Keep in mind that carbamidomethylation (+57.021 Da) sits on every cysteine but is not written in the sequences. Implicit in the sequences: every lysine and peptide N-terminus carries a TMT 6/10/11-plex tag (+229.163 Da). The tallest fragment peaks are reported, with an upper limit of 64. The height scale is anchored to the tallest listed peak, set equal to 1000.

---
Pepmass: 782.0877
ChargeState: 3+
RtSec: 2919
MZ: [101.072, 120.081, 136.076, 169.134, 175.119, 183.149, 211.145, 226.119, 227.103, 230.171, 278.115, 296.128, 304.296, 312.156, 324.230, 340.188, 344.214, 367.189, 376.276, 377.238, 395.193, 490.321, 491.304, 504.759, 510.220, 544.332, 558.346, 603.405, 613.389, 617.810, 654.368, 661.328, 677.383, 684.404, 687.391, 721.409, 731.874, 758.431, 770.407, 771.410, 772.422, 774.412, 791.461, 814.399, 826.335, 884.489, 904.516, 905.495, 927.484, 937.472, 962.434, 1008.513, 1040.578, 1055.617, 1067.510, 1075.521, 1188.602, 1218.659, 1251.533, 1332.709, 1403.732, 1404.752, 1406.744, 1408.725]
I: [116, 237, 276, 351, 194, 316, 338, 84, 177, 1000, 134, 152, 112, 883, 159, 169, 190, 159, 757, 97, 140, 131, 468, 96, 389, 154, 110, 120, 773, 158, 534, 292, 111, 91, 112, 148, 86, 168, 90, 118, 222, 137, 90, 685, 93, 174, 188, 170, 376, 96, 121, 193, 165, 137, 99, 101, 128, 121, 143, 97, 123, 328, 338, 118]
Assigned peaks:
mz,ion
376.276,y1+
558.346,y3+
721.409,y4+
774.412,b4+
937.472,b5+
1008.513,b6+
504.759,b6++
617.810,b8++
120.081,imm(F)
136.076,imm(Y)
230.171,tag ion
ID: HPYFYAPELLYYAE[Dehydrated]K
Posterior probability: 70%

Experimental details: Derived from Rattus norvegicus. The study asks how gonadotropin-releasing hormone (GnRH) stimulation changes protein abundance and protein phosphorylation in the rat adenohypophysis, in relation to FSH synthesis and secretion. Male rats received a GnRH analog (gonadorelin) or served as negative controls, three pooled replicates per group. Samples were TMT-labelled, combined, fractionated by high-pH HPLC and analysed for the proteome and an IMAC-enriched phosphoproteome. Recorded for this sample: material: adenohypophysis; multiplexed conditions: negative control and GnRH (gonadorelin) treated. Digestion of the proteins employed trypsin. The fragmentation method was HCD, and the measurements were made on Q Exactive HF.